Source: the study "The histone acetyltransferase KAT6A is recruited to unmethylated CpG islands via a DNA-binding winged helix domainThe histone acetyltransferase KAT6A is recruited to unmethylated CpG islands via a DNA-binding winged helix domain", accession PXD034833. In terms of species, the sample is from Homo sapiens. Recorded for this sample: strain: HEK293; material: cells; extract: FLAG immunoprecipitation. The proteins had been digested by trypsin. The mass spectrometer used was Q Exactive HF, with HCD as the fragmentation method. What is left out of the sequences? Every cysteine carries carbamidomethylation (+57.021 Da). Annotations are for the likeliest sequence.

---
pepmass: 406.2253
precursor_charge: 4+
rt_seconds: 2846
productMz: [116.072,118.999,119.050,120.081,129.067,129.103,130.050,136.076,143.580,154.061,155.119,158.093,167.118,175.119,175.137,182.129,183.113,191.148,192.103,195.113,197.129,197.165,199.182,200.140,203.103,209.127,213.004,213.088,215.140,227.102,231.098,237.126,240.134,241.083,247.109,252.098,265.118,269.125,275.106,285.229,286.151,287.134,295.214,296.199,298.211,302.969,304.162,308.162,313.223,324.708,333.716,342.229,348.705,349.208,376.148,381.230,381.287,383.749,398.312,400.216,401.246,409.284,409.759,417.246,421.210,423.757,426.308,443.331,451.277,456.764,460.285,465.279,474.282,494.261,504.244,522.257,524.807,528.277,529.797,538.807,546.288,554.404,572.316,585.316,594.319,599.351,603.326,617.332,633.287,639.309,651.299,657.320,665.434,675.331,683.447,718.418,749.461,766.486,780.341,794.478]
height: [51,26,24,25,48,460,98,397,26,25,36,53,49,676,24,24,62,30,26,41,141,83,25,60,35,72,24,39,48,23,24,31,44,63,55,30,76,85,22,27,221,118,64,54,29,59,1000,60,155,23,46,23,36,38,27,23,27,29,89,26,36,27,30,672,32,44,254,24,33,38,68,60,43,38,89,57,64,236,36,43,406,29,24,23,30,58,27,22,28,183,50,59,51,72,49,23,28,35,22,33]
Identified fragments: 136.076 immonium Y, 143.580 y2-18^2, 158.093 y1-17, 175.119 y1, 182.129 b2-18, 183.113 b2-17, 200.140 b2, 203.103 TE-28 internal, 209.127 y3^2, 213.088 TE-18 internal, 231.098 TE internal, 237.126 YT-28 internal, 247.109 YT-18 internal, 265.118 YT internal, 285.229 a3, 286.151 y2-18, 287.134 y2-17, 295.214 b3-18, 296.199 b3-17, 298.211 ALI internal, 304.162 y2, 313.223 b3, 333.716 b6-17^2, 342.229 b6^2, 398.312 a4, 400.216 y3-17, 409.284 b4-17, 417.246 y3, 421.210 KEY internal, 423.757 b7^2, 426.308 b4, 465.279 b8-18^2, 474.282 b8^2, 522.257 KEYT internal, 528.277 y4-18, 529.797 b9-18^2, 538.807 b9^2, 546.288 y4, 554.404 b5, 594.319 b10-18^2, 603.326 b10^2, 657.320 y5-18, 665.434 b6-18, 675.331 y5, 683.447 b6
Sequence: KALIKEYTEEIER (confidence 0.99)
Mods: none
Calculated mass: 1620.8723 Da
Bond coverage: 11 of 12
Protein: Kinesin-like protein KIF11 (KIF11, P52732)
Protein's organism: Homo sapiens
Observed mass: 1620.872 Da
Residues the ladder does not order: K1-A2